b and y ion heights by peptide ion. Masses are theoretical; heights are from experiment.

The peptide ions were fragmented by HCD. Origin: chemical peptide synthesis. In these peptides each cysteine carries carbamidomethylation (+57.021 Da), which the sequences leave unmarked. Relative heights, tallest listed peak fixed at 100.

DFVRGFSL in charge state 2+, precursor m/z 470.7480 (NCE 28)
132.102 54% (y1)
219.134 56% (y2)
263.103 28% (b2)
361.685 2% (b6^2)
362.171 2% (b3)
405.201 6% (b7^2)
413.235 2% (y7^2)
518.272 11% (b4)
575.294 6% (b5)
579.325 32% (y5)
678.393 100% (y6)
722.362 53% (b6)
809.394 63% (b7)
825.462 2% (y7)

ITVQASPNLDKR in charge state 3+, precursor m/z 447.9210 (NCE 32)
175.119 21% (y1)
215.139 33% (b2)
266.166 1% (y4^2)
303.214 100% (y2)
323.188 3% (y5^2)
371.714 66% (y6^2)
415.230 27% (y7^2)
418.241 15% (y3)
450.749 17% (y8^2)
513.303 1% (b5)
514.778 20% (y9^2)
531.325 11% (y4)
564.312 10% (y10^2)
614.836 7% (y11^2)
645.368 17% (y5)
742.421 79% (y6)
811.431 2% (b8)
829.453 47% (y7)
900.490 64% (y8)
1028.548 16% (y9)

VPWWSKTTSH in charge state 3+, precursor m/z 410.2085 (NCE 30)
156.077 77% (y1)
197.128 11% (b2)
223.106 11% (y4^2)
243.109 31% (y2)
344.156 27% (y3)
423.709 30% (y7^2)
445.204 58% (y4)
516.749 61% (y8^2)
565.275 67% (y9^2)
573.299 28% (y5)
660.331 77% (y6)
846.410 100% (y7)
1032.490 19% (y8)

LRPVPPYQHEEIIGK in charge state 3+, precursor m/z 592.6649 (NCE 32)
147.113 31% (y1)
204.134 65% (y2)
233.660 3% (b4^2)
270.192 18% (b2)
282.187 86% (b5^2)
317.218 14% (y3)
330.713 17% (b6^2)
412.245 6% (b7^2)
413.227 29% (y7^2)
430.302 6% (y4)
466.314 82% (b4)
476.274 6% (b8^2)
544.804 13% (b9^2)
559.345 9% (y5)
563.366 5% (b5)
609.325 26% (b10^2)
655.841 29% (y11^2)
673.846 100% (b11^2)
688.388 20% (y6)
730.388 44% (b12^2)
753.901 4% (y13^2)
786.930 8% (b13^2)
815.441 4% (b14^2)
823.482 28% (b7)
825.446 43% (y7)
951.541 27% (b8)
953.505 10% (y8)
1088.600 3% (b9)
1116.568 4% (y9)
1213.621 4% (y10)

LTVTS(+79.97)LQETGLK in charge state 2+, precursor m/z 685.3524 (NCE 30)
147.113 42% (y1)
215.139 100% (b2)
314.207 6% (b3)
317.218 22% (y3)
415.255 14% (b4)
418.266 29% (y4)
528.752 19% (y9^2)
547.309 30% (y5)
578.286 29% (y10^2)
675.367 49% (y6)
788.451 28% (y7)
955.450 58% (y8)
1056.497 71% (y9)
1155.566 37% (y10)
1256.613 14% (y11)